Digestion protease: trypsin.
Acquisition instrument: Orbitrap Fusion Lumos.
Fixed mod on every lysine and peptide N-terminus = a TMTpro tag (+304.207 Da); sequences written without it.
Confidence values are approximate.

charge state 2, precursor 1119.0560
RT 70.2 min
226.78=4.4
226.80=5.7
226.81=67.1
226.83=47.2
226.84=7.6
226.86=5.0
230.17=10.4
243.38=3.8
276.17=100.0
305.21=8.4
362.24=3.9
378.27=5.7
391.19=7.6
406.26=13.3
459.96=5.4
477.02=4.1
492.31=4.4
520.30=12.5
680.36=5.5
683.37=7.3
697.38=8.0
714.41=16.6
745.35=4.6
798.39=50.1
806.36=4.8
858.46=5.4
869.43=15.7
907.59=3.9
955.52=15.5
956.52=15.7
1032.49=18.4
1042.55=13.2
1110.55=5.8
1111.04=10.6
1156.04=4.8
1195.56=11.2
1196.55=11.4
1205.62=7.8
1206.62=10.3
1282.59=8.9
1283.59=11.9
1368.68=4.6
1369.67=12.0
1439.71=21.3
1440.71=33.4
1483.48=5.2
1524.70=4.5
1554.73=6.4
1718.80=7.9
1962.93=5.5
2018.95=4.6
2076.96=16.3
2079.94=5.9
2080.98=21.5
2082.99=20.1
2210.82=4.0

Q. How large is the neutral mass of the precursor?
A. Mass (neutral) 2236.097 Da, computed as (m/z − 1.00728) × 2.

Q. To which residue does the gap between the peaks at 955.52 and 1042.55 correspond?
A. Measured gap 87.03 versus residue mass 87.03: a match to serine (S).

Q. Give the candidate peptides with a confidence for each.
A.
1. TNYDAYYSPGSPLLDTR	high, 99%

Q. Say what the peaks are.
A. 276.17: y2, 305.21: intact tag, 378.27: a1, 391.19: y3, 406.26: b1, 492.31: a2, 520.30: b2, 683.37: b3, 697.38: y6-17, 714.41: y6, 798.39: b4, 858.46: y8, 869.43: b5, 955.52: y9, 956.52: y9 isotope, 1032.49: b6, 1042.55: y10, 1110.55: precursor-17^2, 1195.56: b7, 1196.55: b7 isotope, 1205.62: y11, 1206.62: y11 isotope, 1282.59: b8, 1283.59: b8 isotope, 1368.68: y12, 1439.71: y13, 1440.71: y13 isotope, 1554.73: y14